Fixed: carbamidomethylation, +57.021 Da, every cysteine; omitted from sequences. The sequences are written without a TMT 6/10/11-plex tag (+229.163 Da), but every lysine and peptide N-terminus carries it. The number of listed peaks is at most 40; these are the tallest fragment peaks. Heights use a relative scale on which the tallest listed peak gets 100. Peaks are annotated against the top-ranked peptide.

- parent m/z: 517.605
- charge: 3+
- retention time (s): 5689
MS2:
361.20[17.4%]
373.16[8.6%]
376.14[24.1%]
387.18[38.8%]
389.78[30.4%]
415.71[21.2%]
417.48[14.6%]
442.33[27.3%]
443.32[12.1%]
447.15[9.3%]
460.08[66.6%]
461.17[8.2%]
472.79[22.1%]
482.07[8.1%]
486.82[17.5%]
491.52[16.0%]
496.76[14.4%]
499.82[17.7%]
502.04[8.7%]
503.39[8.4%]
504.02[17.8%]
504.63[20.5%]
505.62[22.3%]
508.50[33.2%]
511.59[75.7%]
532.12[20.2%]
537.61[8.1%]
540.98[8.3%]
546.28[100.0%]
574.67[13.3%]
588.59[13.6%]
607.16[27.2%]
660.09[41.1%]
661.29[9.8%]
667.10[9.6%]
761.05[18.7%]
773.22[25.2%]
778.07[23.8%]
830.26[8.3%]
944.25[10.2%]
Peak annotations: {"460.08": "y4", "607.16": "y5", "361.20": "y6++", "389.78": "y7++", "660.09": "b4", "773.22": "b5", "387.18": "b5++", "830.26": "b6", "415.71": "b6++", "944.25": "b7", "472.79": "b7++", "546.28": "b8++", "574.67": "b9++", "511.59": "precursor-H2O+++", "461.17": "y4 isotope"}
Rank 1: LSDDIGNFGEVR 99%
Modifications: only the fixed ones
Share of listed intensity explained: 56%
Bond coverage: 6 of 11

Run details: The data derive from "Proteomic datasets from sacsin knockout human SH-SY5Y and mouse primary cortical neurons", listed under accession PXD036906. Organism: Mus musculus. Enzyme used for proteolysis: trypsin. Fragmentation technique: CID. Fragment m/z values are accurate only to about 0.5.